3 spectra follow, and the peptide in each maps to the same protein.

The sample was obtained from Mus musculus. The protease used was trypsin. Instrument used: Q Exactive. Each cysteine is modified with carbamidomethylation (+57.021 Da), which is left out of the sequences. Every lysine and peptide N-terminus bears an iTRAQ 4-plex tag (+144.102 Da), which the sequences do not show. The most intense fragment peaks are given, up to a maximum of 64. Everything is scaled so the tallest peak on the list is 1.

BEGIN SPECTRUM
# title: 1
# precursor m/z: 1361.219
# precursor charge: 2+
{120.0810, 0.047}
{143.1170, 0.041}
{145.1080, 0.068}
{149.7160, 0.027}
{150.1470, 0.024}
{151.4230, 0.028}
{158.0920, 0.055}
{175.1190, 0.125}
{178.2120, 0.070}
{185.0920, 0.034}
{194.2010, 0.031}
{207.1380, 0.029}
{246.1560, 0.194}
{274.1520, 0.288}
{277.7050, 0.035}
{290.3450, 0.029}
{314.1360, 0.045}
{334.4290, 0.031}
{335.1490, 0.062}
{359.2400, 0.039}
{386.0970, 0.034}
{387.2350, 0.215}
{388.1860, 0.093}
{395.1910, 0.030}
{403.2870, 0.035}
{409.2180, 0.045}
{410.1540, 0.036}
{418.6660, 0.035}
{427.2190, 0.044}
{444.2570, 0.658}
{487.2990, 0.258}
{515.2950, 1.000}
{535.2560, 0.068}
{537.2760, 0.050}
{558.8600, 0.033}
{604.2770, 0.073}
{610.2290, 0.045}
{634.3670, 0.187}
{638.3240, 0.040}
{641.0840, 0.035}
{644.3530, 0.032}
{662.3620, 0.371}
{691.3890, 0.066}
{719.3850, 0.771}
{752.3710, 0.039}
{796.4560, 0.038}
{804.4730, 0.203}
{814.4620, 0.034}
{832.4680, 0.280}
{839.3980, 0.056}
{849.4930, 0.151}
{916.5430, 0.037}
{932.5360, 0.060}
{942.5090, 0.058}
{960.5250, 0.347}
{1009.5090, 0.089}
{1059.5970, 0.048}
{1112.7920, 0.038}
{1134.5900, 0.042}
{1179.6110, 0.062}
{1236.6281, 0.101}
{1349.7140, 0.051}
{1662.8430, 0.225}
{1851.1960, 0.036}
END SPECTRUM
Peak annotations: F immonium (120.0810) | cleaved tag (145.1080) | y1-NH3 (158.0920) | y1 (175.1190) | int(PS) (185.0920) | y2 (246.1560) | b1 (274.1520) | int(PSE) (314.1360) | a2 (359.2400) | b2 (387.2350) | y3 (409.2180) | int(PSEL) (427.2190) | b3 (444.2570) | a4 (487.2990) | b4 (515.2950) | y4 (537.2760) | a5 (634.3670) | y5 (638.3240) | b5-H2O (644.3530) | b5 (662.3620) | a6 (691.3890) | b6 (719.3850) | y6 (752.3710) | a7 (804.4730) | b7-H2O (814.4620) | b7 (832.4680) | y7 (839.3980) | a8 (932.5360) | b8-H2O (942.5090) | b8 (960.5250) | y9 (1009.5090) | b9 (1059.5970) | y11 (1179.6110) | y12 (1236.6281) | y13 (1349.7140) | y16 (1662.8430)
Proposed peptide: ELGAFGLQVPSELGGLGLSNTQYAR
Confidence in the match: high

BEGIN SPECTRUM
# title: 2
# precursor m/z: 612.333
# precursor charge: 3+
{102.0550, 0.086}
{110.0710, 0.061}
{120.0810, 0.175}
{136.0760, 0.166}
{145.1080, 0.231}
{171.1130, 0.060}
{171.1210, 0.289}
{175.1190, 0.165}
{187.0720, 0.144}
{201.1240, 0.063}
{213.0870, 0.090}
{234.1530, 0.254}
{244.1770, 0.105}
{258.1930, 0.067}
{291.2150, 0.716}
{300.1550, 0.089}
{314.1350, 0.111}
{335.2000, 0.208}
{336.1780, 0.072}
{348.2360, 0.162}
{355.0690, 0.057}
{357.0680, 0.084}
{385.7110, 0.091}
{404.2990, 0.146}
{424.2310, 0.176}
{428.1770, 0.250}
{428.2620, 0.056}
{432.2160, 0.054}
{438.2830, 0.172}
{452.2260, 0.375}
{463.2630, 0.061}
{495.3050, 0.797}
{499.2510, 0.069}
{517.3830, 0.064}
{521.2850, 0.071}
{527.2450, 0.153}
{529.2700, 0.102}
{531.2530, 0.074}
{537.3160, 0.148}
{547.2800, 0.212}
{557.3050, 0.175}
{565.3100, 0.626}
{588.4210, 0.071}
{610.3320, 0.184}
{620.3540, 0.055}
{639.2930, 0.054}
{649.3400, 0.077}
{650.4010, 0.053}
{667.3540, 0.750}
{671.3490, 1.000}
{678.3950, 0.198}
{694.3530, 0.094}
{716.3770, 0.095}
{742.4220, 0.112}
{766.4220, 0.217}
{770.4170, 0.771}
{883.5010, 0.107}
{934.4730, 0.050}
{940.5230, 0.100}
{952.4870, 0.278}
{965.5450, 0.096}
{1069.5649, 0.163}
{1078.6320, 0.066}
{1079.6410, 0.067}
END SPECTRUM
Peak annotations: E immonium (102.0550) | F immonium (120.0810) | cleaved tag (145.1080) | int(LG) (171.1130) | int(GE) (187.0720) | b1 (244.1770) | y1 (291.2150) | int(LGE) (300.1550) | int(PSE) (314.1350) | int(PSEN) (428.1770) | b3 (428.2620) | y2 (438.2830) | y3 (495.3050) | int(PSENV) (527.2450) | b4 (557.3050) | y4 (610.3320) | y5-H2O (649.3400) | y5 (667.3540) | b5 (671.3490) | a6 (742.4220) | y6 (766.4220) | b6 (770.4170) | b7 (883.5010) | y8-H2O (934.4730) | b8 (940.5230) | y8 (952.4870) | b9 (1069.5649)
Proposed peptide: VPSENVLGEVGDGFK
Confidence in the match: high

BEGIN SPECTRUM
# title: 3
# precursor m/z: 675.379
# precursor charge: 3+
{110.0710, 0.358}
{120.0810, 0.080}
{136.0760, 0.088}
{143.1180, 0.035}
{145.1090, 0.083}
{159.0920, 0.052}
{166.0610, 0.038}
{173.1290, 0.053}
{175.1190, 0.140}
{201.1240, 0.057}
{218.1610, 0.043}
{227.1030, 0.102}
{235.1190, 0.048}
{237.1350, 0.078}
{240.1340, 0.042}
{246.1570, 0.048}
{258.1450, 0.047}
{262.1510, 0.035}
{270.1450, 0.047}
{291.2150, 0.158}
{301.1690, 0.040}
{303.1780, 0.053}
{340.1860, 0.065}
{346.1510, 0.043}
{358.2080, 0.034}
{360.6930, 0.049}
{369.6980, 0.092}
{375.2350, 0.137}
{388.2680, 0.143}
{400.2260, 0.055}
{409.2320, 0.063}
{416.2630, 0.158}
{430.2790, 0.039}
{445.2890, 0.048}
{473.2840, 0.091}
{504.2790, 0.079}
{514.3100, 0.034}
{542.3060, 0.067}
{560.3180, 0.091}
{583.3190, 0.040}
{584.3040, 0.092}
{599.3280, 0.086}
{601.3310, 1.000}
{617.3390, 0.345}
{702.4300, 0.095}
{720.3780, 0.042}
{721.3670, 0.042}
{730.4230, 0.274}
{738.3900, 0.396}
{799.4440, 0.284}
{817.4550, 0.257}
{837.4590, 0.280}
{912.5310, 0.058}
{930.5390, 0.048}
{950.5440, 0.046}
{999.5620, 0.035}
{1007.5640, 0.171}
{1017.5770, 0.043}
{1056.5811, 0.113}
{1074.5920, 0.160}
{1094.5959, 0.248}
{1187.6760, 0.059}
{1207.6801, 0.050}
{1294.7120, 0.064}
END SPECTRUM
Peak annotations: H immonium (110.0710) | cleaved tag (145.1090) | int(LS-CO) (173.1290) | y1 (175.1190) | int(LS) (201.1240) | a1 (218.1610) | int(PE) (227.1030) | int(HP) (235.1190) | int(VH) (237.1350) | int(IGS-H2O) (240.1340) | b1 (246.1570) | int(IGS) (258.1450) | y2 (262.1510) | y5 2+ (301.1690) | b2 (303.1780) | int(PEL) (340.1860) | y3-NH3 (358.2080) | y6-H2O 2+ (360.6930) | y6 2+ (369.6980) | y3 (375.2350) | a3 (388.2680) | b3 (416.2630) | a4 (445.2890) | b4 (473.2840) | y4 (504.2790) | b5-H2O (542.3060) | b5 (560.3180) | y5-H2O (583.3190) | y5-NH3 (584.3040) | b6-H2O (599.3280) | y5 (601.3310) | b6 (617.3390) | a7 (702.4300) | y6-H2O (720.3780) | y6-NH3 (721.3670) | b7 (730.4230) | y6 (738.3900) | b8-H2O (799.4440) | b8 (817.4550) | y7 (837.4590) | b9-H2O (912.5310) | b9 (930.5390) | y8 (950.5440) | b10-H2O (999.5620) | y9 (1007.5640) | b10 (1017.5770) | b11-H2O (1056.5811) | b11 (1074.5920) | y10 (1094.5959) | b12 (1187.6760) | y11 (1207.6801) | y12 (1294.7120)
Proposed peptide: TGIGSGLSLSGIVHPELSR
Confidence in the match: high

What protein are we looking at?
Very long-chain specific acyl-CoA dehydrogenase, mitochondrial (Acadvl, P50544).

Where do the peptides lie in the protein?
ELGAFGLQVPSELGGLGLSNTQYAR (139-163), VPSENVLGEVGDGFK (318-332), TGIGSGLSLSGIVHPELSR (514-532).

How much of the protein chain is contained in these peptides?
9% coverage, from 59 of 656 residues.